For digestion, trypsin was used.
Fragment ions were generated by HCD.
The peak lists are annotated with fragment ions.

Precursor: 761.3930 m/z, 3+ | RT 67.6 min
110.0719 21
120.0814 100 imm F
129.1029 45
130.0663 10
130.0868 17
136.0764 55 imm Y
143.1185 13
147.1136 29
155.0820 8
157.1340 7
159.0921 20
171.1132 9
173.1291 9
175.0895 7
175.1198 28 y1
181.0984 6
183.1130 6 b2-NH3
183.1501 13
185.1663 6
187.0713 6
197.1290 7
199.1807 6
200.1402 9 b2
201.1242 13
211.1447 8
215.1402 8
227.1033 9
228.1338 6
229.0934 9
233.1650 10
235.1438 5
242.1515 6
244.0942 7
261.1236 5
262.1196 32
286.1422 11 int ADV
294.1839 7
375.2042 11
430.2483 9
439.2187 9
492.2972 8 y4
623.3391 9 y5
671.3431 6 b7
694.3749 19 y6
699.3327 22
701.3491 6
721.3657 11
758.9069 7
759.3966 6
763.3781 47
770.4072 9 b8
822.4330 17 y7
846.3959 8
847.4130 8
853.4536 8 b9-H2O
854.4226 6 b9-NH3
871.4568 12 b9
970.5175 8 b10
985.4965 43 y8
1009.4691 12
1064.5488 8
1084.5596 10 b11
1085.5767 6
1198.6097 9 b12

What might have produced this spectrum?
KAADVADVTVNNVYQAMGFLR - 99%